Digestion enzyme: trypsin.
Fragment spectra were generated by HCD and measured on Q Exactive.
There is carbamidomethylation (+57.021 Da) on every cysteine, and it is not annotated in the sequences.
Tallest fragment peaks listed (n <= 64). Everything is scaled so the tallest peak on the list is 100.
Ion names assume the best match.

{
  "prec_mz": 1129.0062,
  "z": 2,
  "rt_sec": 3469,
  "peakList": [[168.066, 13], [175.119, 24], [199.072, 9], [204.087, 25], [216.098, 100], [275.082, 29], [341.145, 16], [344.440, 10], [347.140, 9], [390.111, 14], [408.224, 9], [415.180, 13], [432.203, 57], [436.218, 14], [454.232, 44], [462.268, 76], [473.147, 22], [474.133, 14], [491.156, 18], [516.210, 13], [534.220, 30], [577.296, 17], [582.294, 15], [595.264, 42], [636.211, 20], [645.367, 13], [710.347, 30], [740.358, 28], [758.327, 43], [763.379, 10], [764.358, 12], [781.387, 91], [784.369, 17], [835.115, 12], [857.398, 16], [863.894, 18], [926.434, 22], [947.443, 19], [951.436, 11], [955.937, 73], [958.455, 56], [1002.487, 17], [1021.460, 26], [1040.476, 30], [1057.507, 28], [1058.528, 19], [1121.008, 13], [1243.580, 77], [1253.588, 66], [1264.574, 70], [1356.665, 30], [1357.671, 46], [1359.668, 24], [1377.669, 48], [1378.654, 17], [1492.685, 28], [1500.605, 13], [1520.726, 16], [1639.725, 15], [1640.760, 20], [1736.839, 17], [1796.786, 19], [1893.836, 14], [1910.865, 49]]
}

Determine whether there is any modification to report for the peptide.
The answer is no.

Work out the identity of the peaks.
175.119: y1+ +R, 462.268: y4+ +SSL, 577.296: y5+ +D, 740.358: y6+ +Y, 926.434: y7+ +W, 1040.476: y8+ +N, 1264.574: y10+ +HS, 1377.669: y11+ +L, 1492.685: y12+ +D, 863.894: y14++ +SF, 1910.865: y16+ +PS, 955.937: y16++, 1021.460: y17++ +M, 216.098: b2+ +SQ, 347.140: b3+ +M, 1796.786: y15-NH3+, 1893.836: y16-NH3+, 199.072: b2-NH3+, 534.220: internal PSSFD

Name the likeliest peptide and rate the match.
SQMPSSFDLHSNWYDSSLR (99%)